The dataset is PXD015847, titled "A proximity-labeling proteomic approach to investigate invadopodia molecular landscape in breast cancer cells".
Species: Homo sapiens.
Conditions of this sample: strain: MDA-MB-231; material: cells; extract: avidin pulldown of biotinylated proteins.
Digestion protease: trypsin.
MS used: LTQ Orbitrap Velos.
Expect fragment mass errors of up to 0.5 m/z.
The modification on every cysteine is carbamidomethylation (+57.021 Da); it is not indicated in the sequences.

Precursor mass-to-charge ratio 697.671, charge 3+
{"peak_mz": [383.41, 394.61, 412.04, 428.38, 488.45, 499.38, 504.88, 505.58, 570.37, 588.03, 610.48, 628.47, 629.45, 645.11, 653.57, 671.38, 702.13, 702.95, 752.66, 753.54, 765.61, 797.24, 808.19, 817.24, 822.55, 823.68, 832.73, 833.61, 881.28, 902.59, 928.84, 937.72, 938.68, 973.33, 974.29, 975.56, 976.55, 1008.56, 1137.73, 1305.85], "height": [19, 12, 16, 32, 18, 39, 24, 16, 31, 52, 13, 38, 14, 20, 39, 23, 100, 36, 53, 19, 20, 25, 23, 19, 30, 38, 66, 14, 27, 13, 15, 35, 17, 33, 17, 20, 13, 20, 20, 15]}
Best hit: ASGDKETPPAEGEGHEAPIAK
Assignment confidence: high
PTMs: none; Calculated monoisotopic mass: 2089.9916 Da; Explained intensity: 81%; Bond coverage: 13 of 20; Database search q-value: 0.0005; From protein: SH3 and PX domain-containing protein 2A (SH3PXD2A, Q5TCZ1); Observed mass: 2089.991 Da; Stretches of unproven order: A1-K5, P9-A10, G12-E13, P18-I19
Annotated peaks: 702.13 -> y14++, 832.73 -> b17++, 752.66 -> y15++, 588.03 -> y17+++ or b18+++, 653.57 -> y13++, 499.38 -> y5, 823.68 -> b17-H2O++, 628.47 -> y6, 937.72 -> b19++, 973.33 -> b20++, 428.38 -> y4, 570.37 -> b6-H2O, 822.55 -> y8, 881.28 -> y17++ or b18++, 797.24 -> b16++, 504.88 -> y10++, 671.38 -> b7-H2O, 808.19 -> y16-H2O++, 1008.56 -> y10, 645.11 -> y19+++ or y13-NH3++, 765.61 -> y7, 1137.73 -> y11, 817.24 -> y16++, 383.41 -> y7++, 412.04 -> y8++, 1305.85 -> y13, 629.45 -> y6 13C, 610.48 -> y6-H2O